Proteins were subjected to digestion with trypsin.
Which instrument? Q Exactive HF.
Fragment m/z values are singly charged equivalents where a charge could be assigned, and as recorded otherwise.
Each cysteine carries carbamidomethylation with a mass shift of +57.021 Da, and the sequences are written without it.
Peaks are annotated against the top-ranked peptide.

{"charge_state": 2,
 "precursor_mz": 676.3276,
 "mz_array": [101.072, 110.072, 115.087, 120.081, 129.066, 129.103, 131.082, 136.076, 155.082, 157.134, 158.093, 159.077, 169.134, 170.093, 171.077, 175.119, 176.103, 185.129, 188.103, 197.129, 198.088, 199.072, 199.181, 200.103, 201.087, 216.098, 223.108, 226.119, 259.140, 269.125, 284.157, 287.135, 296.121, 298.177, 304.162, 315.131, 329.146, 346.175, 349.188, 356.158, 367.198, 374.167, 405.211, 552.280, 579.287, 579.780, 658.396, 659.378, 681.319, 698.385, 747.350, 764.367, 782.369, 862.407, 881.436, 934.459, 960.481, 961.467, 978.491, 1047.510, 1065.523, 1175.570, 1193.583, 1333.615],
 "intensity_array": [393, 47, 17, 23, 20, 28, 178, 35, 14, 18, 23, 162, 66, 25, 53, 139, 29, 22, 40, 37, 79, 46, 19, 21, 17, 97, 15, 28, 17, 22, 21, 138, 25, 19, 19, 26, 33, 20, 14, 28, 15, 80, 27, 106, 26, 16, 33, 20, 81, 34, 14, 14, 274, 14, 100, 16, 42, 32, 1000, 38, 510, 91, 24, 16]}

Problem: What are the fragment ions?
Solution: 175.119 is y1; 304.162 is y2; 405.211 is y3; 552.280 is y4; 681.319 is y5; 782.369 is y6; 881.436 is y7; 978.491 is y8; 1065.523 is y9; 1193.583 is y10; 159.077 is b2; 287.135 is b3; 374.167 is b4; 158.093 is y1-NH3; 960.481 is y8-H2O; 961.467 is y8-NH3; 1047.510 is y9-H2O; 1175.570 is y10-H2O; 269.125 is b3-H2O; 356.158 is b4-H2O; 131.082 is a2; 259.140 is a3; 346.175 is a4; 169.134 is int. PV-CO; 188.103 is int. QS-CO; 197.129 is int. PV; 198.088 is int. QS-H2O; 200.103 is int. AQ; 216.098 is int. QS; 298.177 is int. PVT; 101.072 is Imm-Q; 120.081 is Imm-F

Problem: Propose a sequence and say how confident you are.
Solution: SAQSPVTEFTER
Estimated confidence: 0.99
Next best: none found

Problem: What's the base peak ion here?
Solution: m/z 978.491 is identified as y8, representing the last 8 residues (PVTEFTER), charge 1+.